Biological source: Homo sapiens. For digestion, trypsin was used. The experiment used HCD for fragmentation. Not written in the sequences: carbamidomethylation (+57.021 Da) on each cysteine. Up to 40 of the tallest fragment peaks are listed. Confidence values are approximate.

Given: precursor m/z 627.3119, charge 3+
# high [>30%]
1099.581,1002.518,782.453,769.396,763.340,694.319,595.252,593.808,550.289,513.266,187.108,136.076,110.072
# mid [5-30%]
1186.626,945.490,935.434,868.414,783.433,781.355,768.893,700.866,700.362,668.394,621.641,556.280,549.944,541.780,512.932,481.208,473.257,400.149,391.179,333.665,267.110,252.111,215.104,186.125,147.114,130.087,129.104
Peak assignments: 550.289: y9(2+) | 187.108: a2 | 136.076: Y immonium | 1099.581: y9 | 595.252: b5 | 694.319: b6 | 110.072: H immonium | 593.808: y10(2+) | 1002.518: y8 | 513.266: y13(3+) 13C | 769.396: y13(2+) 13C | 763.340: b7-H2O | 781.355: b7 | 621.641: precursor-NH3(3+) | 768.893: y13(2+) | 481.208: b4 | 147.114: y1 | 215.104: b2 | 267.110: EH internal | 512.932: y13(3+) | 700.866: y12(2+) 13C | 935.434: b9 | 668.394: y5 | 473.257: y7(2+) | 129.104: y1-H2O | 700.362: y12(2+) | 252.111: HN internal | 1186.626: y10 | 130.087: y1-NH3 | 391.179: b7(2+) | 541.780: y9-NH3(2+) | 945.490: y7
Candidate sequences:
1. DVEHNVSPGYNFRFAK [very strong]
Modifications: none
Formula: C85H122N24O25
Precursor error: +6.7 ppm
Species: Homo sapiens
Order not fixed by the main ion series: D1-V2, Y10-N11, F12-A15